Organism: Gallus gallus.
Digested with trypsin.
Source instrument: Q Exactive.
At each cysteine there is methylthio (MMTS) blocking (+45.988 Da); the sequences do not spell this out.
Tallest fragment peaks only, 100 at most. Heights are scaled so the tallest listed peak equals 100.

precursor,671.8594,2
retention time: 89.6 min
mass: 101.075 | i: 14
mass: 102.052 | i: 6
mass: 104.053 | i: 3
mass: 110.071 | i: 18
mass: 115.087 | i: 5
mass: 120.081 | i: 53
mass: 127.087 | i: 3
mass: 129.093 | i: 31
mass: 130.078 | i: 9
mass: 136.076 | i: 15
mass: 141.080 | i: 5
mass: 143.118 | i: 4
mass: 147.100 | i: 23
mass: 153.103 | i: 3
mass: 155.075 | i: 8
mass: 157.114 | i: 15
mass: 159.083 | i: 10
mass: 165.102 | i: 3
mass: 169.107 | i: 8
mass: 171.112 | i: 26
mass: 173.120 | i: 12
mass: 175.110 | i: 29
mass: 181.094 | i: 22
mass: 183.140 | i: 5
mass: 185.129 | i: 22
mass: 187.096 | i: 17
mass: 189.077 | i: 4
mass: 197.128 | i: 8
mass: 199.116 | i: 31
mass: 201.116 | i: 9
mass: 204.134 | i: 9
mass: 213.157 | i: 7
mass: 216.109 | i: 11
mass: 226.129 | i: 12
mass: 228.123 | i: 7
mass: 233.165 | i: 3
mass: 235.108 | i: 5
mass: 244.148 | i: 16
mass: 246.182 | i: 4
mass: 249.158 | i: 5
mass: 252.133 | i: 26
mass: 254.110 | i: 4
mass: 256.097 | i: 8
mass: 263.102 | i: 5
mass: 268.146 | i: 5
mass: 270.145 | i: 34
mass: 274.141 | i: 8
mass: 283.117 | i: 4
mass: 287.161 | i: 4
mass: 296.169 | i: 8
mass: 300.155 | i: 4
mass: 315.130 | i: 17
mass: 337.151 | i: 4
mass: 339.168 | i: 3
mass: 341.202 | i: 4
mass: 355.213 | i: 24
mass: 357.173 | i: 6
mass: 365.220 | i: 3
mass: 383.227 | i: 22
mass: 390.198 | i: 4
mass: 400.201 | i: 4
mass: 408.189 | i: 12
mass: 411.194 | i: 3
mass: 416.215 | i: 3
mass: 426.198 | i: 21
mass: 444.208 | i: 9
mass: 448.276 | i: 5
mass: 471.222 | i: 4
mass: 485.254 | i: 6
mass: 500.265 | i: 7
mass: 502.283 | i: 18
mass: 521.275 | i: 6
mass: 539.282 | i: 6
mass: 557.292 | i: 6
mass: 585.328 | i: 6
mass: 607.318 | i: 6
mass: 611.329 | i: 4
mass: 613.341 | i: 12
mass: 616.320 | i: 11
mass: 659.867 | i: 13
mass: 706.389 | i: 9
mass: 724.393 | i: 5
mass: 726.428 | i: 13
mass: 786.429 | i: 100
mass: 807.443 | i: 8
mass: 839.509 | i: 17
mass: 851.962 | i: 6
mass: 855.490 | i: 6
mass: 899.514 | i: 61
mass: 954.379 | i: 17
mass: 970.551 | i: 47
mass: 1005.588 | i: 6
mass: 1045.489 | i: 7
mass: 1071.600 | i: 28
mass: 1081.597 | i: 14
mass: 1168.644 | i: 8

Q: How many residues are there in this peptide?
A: Length: 13 residues.

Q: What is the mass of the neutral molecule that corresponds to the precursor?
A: Computed: 1341.704 Da. Method: (m/z − 1.00728) × 2.

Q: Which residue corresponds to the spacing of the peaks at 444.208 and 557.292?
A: Delta = 113.084; match: leucine or isoleucine (L/I) (residue mass 113.084).

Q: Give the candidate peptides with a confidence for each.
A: SSPTAILGNPMVR
Confidence in the match: 0.99

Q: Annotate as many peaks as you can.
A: 786.43 y7; 899.51 y8; 970.55 y9; 270.15 int. PTA; 1071.60 y10; 252.13 int. PTA-H2O; 383.23 int. PTAI; 426.20 b5-H2O; 502.28 y4; 616.32 y5; 444.21 b5; 1168.64 y11; 485.25 y4-NH3; 539.28 b6-H2O; 557.29 b6; 254.11 b3-H2O; 104.05 imm(M); 416.22 a5

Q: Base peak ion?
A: Assignment for m/z 786.429: y7, i.e. the last 7 residues (LGNPMVR), charge 1+.